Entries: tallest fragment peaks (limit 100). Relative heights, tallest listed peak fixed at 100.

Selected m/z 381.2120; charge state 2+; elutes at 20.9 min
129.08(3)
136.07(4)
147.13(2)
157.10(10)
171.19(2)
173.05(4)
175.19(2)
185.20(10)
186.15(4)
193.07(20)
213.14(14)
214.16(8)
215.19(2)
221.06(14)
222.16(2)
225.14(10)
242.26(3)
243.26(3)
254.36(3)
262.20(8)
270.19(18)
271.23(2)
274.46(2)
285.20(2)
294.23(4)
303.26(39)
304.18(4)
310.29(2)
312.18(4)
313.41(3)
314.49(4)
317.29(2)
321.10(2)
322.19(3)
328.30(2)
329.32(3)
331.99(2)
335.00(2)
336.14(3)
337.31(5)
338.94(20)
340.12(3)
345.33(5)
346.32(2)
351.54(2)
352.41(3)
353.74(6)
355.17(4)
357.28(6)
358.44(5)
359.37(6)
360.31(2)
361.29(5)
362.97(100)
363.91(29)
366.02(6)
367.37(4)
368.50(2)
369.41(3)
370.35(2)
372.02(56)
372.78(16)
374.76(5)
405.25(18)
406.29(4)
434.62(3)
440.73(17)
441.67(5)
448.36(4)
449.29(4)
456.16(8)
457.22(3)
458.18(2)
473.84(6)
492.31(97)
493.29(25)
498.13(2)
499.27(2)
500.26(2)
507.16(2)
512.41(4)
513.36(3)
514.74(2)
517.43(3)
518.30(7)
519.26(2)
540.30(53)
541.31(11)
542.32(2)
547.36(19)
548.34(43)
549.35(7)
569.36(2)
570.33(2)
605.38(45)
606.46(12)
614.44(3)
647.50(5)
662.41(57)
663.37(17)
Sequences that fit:
  VGISTER [0.98]
Theoretical neutral mass: 760.4079 Da
Precursor mass error: +2.0 ppm
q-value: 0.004
Measured neutral mass: 760.409 Da
Residues the ladder does not order: T5-E6
Fragment annotation: b2 157.10, y1 175.19, a3 242.26, b3 270.19, y5^2+ 303.26, b4 357.28, prec-H2O^2+ 372.02, y3 405.25, y3 isotope 406.29, y4 492.31, y4 isotope 493.29, b6-H2O 569.36, y5 605.38, y5 isotope 606.46, y6 662.41, y6 isotope 663.37

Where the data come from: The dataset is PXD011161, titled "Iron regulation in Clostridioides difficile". The sample was obtained from Clostridioides difficile 050-P50-2011. Recorded for this sample: material: cells (cytoplasmic proteome); genotype: wild type; treatment: high iron; dose: 15 µM iron; time: exponential growth phase; medium: Clostridium difficile minimal medium (CDMM). Protease used: trypsin. Fragmentation by CID; spectra measured on LTQ Orbitrap Elite. MS2 resolution: low (0.5 m/z tolerance).